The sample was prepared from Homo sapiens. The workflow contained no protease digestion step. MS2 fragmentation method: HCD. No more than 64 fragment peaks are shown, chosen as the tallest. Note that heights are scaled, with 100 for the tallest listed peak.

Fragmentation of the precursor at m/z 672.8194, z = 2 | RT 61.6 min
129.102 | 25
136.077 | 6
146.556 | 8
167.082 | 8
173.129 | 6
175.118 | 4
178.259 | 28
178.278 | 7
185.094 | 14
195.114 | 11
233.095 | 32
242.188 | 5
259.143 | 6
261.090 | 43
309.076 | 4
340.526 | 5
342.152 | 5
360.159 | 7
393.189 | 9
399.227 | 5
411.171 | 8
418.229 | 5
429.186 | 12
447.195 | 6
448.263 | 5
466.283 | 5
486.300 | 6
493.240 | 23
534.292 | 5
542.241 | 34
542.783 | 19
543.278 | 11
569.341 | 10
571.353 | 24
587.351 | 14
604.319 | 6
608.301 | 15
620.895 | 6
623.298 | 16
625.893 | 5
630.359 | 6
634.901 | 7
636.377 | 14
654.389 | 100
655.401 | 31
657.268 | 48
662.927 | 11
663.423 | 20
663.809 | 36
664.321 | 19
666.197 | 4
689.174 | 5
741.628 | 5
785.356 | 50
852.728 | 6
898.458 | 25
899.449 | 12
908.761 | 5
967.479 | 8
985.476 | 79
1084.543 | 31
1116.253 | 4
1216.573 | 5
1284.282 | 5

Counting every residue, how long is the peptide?
11 amino acid residues.

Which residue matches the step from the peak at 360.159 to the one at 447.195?
The step is 87.036; serine (S) has residue mass 87.032 and matches it.

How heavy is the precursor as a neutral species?
Neutral mass: 1343.624 Da; formula: (m/z − 1.00728) × 2.

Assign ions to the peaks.
y1 +R 175.118, y4 +YCT 542.241, y5 +D 657.268, y6 +K 785.356, y6++ 393.189, y7 +L 898.458, y8 +S 985.476, y8++ 493.240, y9 +V 1084.543, y9++ 542.783, y10++ +M 608.301, b2 +EM 261.090, b3 +V 360.159, b4 +S 447.195, y2-NH3 259.143, y8-H2O 967.479, b3-H2O 342.152, b4-H2O 429.186, a2 233.095, parent-H2O++ 663.809, internal LK 242.188, imm Y 136.077

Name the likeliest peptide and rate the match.
EMVSLKDYCTR - very high